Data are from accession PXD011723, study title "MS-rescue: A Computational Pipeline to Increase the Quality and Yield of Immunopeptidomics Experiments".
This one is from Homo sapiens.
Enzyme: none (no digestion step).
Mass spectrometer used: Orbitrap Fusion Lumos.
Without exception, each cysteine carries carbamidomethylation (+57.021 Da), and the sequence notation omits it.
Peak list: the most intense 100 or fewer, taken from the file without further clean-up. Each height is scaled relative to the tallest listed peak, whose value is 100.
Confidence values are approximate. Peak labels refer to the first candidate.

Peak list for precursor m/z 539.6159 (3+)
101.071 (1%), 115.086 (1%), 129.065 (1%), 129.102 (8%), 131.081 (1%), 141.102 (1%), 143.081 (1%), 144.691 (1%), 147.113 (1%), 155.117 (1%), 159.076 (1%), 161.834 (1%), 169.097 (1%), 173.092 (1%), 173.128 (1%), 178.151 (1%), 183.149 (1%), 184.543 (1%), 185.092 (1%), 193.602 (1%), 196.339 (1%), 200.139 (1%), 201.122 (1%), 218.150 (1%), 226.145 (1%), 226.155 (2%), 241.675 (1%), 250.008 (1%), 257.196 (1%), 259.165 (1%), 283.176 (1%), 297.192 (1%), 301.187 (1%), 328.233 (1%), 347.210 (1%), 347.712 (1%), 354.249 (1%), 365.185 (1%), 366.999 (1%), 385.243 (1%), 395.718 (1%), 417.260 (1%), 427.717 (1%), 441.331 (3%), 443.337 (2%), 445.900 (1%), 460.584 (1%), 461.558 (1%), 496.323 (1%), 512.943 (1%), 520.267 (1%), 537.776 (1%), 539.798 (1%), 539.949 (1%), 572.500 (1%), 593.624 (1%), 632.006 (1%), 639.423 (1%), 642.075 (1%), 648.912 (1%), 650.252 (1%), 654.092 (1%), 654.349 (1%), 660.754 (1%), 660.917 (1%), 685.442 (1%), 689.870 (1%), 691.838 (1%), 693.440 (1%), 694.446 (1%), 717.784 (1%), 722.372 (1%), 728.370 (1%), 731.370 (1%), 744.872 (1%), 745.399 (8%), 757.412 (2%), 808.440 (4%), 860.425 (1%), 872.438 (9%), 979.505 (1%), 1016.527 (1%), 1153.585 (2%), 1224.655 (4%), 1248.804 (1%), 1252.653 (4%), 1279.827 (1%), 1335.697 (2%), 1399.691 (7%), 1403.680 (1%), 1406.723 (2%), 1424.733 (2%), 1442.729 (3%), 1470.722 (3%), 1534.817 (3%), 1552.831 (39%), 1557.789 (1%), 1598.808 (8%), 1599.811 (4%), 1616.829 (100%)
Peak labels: 147.113 (y1 +K) | 218.150 (y2 +A) | 365.185 (y3 +M(ox)) | 757.412 (y6 +RHV) | 872.438 (y7 +D) | 417.260 (b3 +RIF) | 745.399 (b6 +VND) | 860.425 (b7 +D) | 1016.527 (b8 +R) | 1153.585 (b9 +H) | 1252.653 (b10 +V) | 1399.691 (b11 +M(ox)) | 1470.722 (b12 +A) | 129.102 (y1-H2O) | 200.139 (y2-H2O) | 201.122 (y2-NH3) | 301.187 (y3-CH4SO) | 808.440 (y7-CH4SO) | 427.717 (y7-H2O 2+) | 1442.729 (y12-H2O) | 728.370 (b6-NH3) | 1335.697 (b11-CH4SO) | 691.838 (b11-NH3 2+) | 1406.723 (b12-CH4SO) | 1224.655 (a10) | 1616.829 (p)
Ranking:
1) RIFVNDDRHVM(ox)AK	confident
Molecular formula: C69H113N23O20S
Precursor mass error: +0.4 ppm
Intensity explained: 67%
Backbone bonds with an ion: 8 of 12
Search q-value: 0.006
Protein: Interleukin enhancer-binding factor 3 (ILF3, Q12906)
Residues: 5-17
Protein's organism: Homo sapiens
Neutral mass: 1615.826 Da